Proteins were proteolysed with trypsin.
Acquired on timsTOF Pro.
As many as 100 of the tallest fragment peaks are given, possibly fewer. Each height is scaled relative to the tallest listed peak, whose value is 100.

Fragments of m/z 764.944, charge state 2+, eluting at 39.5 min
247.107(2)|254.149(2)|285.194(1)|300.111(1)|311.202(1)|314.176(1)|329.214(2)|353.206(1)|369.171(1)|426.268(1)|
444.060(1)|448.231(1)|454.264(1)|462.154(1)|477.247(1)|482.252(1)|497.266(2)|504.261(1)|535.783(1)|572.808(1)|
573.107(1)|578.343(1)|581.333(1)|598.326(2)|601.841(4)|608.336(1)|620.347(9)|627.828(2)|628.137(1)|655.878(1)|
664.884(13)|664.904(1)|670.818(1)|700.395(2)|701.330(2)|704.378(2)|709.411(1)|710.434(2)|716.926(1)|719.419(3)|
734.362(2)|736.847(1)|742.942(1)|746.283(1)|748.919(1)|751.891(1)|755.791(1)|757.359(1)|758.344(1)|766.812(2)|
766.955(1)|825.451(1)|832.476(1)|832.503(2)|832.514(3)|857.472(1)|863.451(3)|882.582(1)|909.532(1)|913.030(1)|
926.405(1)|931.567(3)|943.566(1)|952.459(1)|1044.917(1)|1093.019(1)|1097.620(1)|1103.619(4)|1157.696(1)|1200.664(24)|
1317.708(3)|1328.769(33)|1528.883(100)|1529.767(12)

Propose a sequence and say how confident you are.
TVKPGDVLVFGLAGR [near certain]

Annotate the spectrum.
* 1528.883 = precursor
* 1328.769 = y13
* 1200.664 = y12
* 664.884 = y13++
* 620.347 = y6
* 1103.619 = y11
* 719.419 = y7
* 931.567 = y9
* 832.503 = y8
* 598.326 = b6
* 329.214 = b3
* 426.268 = b4
* 655.878 = y13-H2O++
* 909.532 = b9
* 311.202 = b3-H2O

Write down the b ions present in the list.
b3, b4, b6 and b9.

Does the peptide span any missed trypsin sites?
None present.

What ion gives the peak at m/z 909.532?
m/z 909.532 is b9: the first 9 residues (TVKPGDVLV), charge 1+.

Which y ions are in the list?
y6, y7, y8, y9, y11, y12 and y13.